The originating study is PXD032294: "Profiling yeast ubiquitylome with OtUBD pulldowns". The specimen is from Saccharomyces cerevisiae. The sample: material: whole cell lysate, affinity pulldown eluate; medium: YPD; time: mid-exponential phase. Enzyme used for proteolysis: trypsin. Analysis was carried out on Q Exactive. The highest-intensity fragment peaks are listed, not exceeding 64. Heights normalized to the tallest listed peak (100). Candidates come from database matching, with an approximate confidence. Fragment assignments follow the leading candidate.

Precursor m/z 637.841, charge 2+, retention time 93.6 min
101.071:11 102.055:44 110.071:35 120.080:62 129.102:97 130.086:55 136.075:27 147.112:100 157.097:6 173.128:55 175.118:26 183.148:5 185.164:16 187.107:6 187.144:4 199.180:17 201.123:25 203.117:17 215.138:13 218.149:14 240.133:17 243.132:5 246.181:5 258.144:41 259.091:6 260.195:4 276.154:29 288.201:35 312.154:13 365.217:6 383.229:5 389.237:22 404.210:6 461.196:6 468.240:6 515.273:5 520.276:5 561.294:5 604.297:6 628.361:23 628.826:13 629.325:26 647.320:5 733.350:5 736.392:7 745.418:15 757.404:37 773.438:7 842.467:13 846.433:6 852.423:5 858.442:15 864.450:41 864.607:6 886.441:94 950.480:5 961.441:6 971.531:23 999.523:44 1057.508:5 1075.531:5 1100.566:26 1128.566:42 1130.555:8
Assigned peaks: 102.055 is imm E | 129.102 is y1-H2O | 130.086 is y1-NH3 | 147.112 is y1 | 215.138 is int(IE-CO) | 243.132 is int(IE) | 258.144 is y2-H2O | 259.091 is int(EE) | 276.154 is y2 | 389.237 is y3 | 515.273 is b4 | 628.361 is b5 | 629.325 is prec-NH3 2+ | 647.320 is y5 | 757.404 is b6 | 858.442 is a7 | 886.441 is b7 | 971.531 is a8 | 999.523 is b8 | 1100.566 is y9-H2O | 1128.566 is b9
Match: RINMIEELEK - 99%
Modifications: none; Molecular formula: C54H95N15O18S; Matched intensity: 56%; Bonds covered: 6 of 9; Protein: Lysine--tRNA ligase, cytoplasmic (KRS1, P15180); Protein positions: 397-406; Measured neutral mass: 1273.667 Da; Order taken from the database: R1-M4